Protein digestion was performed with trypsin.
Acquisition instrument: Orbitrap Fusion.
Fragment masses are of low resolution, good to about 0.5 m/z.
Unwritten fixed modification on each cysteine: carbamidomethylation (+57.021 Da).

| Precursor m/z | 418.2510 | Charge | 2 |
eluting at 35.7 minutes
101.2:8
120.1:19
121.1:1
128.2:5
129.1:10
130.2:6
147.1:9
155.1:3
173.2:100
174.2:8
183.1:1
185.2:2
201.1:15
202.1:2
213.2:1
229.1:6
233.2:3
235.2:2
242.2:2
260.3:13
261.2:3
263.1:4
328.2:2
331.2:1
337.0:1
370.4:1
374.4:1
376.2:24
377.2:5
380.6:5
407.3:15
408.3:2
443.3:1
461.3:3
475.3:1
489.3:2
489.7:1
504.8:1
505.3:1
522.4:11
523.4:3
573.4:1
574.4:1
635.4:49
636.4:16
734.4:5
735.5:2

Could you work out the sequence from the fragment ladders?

A neutral mass of 834.487 Da follows from the precursor at m/z 418.2510 with charge 2+.

y-ion ladder, read starting at the C-terminus, from H2O plus a proton (19.018):
y1 147.1: +128.1 = K/Q
y2 260.3: +113.2 = L/I
y3 407.3: +147.0 = F
y4 522.4: +115.1 = D
y5 635.4: +113.0 = L/I
y6 734.4: +99.0 = V
Step from the last y ion to MH+: 101.1 = T

The matching sequence is TVLDFLK, which has a calculated mass of 834.485 Da. Caveat: nothing in these steps tells L from I or K from Q.

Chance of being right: 99%
Peak annotations: immonium F (120.1); y1-H2O (129.1); y1 (147.1); a2 (173.2); b2 (201.1); y2-H2O (242.2); y2 (260.3); y3 (407.3); y3 isotope (408.3); y4 (522.4); y4 isotope (523.4); y5 (635.4); y5 isotope (636.4); y6 (734.4); y6 isotope (735.5)